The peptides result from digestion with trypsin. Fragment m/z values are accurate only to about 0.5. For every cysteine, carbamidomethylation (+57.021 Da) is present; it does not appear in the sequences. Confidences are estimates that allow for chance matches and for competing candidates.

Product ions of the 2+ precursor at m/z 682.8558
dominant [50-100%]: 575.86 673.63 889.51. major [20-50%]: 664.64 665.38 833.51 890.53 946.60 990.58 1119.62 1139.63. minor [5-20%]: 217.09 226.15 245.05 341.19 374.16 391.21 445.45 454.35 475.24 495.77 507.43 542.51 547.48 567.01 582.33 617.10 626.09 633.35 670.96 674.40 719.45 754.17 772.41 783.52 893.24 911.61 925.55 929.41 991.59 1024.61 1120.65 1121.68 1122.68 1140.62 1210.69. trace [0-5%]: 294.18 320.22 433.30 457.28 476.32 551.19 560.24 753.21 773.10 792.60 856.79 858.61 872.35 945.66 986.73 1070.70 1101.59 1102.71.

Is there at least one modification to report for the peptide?
Yes, a heavy SILAC label on K12.

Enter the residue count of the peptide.
Number of residues: 12.

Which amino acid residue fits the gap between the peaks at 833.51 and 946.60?
The gap comes to 113.09. The residue that fits is leucine or isoleucine (L/I), residue mass 113.08.

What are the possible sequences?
{"VDGFLNHQIDAK[Label:13C(6)15N(2)]": "99%"}

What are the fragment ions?
y2 = 226.15 | y3 = 341.19 | a4 = 391.21 | y4 = 454.35 | y9 2+ = 547.48 | y10-H2O 2+ = 567.01 | y10 2+ = 575.86 | y5 = 582.33 | y11 2+ = 633.35 | precursor-H2O 2+ = 673.63 | y6 = 719.45 | b7 = 783.52 | y7 = 833.51 | b8 = 911.61 | y8 = 946.60 | b9 = 1024.61 | b10-NH3 = 1122.68 | b10 = 1139.63 | b10 M+1 = 1140.62 | b11 = 1210.69

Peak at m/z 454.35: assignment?
The peak at m/z 454.35 is assigned to y4, which represents the last 4 residues (IDAK), charge 1+.

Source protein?
Xanthine phosphoribosyltransferase (xpt, A6QE68), residues 22 to 33.

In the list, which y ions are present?
y2, y3, y4, y5, y6, y7, y8, y9, y10 and y11.

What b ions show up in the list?
b7, b8, b9, b10 and b11.